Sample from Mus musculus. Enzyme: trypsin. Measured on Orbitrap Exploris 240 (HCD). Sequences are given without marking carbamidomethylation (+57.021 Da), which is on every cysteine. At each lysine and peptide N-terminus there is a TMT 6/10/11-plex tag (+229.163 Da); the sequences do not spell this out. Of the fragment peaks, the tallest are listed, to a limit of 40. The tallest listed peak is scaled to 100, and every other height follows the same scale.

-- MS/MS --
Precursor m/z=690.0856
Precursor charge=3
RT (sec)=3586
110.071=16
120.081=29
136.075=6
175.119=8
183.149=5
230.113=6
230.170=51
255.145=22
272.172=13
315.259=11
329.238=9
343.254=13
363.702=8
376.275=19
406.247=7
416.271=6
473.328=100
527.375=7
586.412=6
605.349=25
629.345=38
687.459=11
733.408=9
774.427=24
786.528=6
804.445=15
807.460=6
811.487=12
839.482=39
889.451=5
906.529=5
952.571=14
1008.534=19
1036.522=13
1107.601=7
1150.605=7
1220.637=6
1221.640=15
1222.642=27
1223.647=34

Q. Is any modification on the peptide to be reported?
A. None to report.

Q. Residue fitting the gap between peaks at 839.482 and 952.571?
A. Observed 113.089, residue mass 113.084, matched to leucine or isoleucine (L/I).

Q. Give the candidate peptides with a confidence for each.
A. GDLGGPIITTQVTIPK
Reliability: firm
Runners-up: none in contention

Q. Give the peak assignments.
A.
mz,ion
473.33,y(2)+
230.17,whole tag
839.48,b(7)+
629.35,b(5)+
376.28,y(1)+
952.57,b(8)+
811.49,a(7)+
687.46,y(4)+
586.41,y(3)+
786.53,y(5)+

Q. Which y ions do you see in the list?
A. y1, y2, y3, y4 and y5.

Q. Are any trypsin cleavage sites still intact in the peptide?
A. Missed sites: 0.

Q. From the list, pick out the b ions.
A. b5, b7 and b8.